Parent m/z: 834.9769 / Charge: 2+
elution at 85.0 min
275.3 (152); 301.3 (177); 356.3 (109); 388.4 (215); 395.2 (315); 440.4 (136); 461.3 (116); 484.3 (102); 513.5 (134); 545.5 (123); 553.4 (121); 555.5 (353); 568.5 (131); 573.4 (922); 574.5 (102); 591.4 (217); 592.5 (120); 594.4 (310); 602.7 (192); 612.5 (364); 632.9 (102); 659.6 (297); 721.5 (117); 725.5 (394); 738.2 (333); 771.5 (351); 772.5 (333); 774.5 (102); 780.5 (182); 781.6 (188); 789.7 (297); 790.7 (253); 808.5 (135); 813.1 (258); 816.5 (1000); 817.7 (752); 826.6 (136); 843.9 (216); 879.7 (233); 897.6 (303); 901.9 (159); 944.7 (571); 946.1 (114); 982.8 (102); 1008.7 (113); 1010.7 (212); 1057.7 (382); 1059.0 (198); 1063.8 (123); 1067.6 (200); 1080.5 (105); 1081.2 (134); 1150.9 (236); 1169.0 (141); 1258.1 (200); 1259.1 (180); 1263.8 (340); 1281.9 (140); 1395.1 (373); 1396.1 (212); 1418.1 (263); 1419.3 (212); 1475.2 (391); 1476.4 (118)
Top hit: [Carbamidomethyl]-HGC[Carbamidomethyl]TVLTALGTILKK
Estimated confidence: 75%
Alternative assignments: H[Carbamidomethyl]GC[Carbamidomethyl]TVLTALGTILKK (15%)
The fragments leave the site open.
Protein's organism: Mus musculus
Fragment annotation under the best match:
275.3 (152) = y2; 301.3 (177) = unknown; 356.3 (109) = unknown; 388.4 (215) = y3; 395.2 (315) = unknown; 440.4 (136) = unknown; 461.3 (116) = unknown; 484.3 (102) = unknown; 513.5 (134) = b4; 545.5 (123) = unknown; 553.4 (121) = unknown; 555.5 (353) = unknown; 568.5 (131) = unknown; 573.4 (922) = unknown; 574.5 (102) = unknown; 591.4 (217) = unknown; 592.5 (120) = unknown; 594.4 (310) = b5-H2O; 602.7 (192) = y5; 612.5 (364) = b5; 632.9 (102) = unknown; 659.6 (297) = y6; 721.5 (117) = unknown; 725.5 (394) = b6; 738.2 (333) = y14(2+); 771.5 (351) = unknown; 772.5 (333) = unknown; 774.5 (102) = unknown; 780.5 (182) = unknown; 781.6 (188) = unknown; 789.7 (297) = unknown; 790.7 (253) = unknown; 808.5 (135) = b7-H2O; 813.1 (258) = unknown; 816.5 (1000) = unknown; 817.7 (752) = unknown; 826.6 (136) = unknown; 843.9 (216) = y8; 879.7 (233) = b8-H2O; 897.6 (303) = b8; 901.9 (159) = unknown; 944.7 (571) = y9; 946.1 (114) = unknown; 982.8 (102) = unknown; 1008.7 (113) = unknown; 1010.7 (212) = b9; 1057.7 (382) = y10; 1059.0 (198) = unknown; 1063.8 (123) = unknown; 1067.6 (200) = b10; 1080.5 (105) = unknown; 1081.2 (134) = unknown; 1150.9 (236) = unknown; 1169.0 (141) = unknown; 1258.1 (200) = y12; 1259.1 (180) = y12+i; 1263.8 (340) = b12-H2O; 1281.9 (140) = b12; 1395.1 (373) = b13; 1396.1 (212) = b13+i; 1418.1 (263) = y13; 1419.3 (212) = y13+i; 1475.2 (391) = y14; 1476.4 (118) = y14+i

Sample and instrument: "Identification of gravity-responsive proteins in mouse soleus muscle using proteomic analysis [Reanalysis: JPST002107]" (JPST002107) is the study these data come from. The sample was prepared from Mus musculus. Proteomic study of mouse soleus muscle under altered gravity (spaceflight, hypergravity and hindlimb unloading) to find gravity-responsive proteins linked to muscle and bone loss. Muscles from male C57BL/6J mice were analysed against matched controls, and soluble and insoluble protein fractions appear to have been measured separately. Digestion protease: trypsin. Note that the data were acquired on LTQ Orbitrap Elite with CID fragmentation. Expect fragment mass errors of up to 0.5 m/z.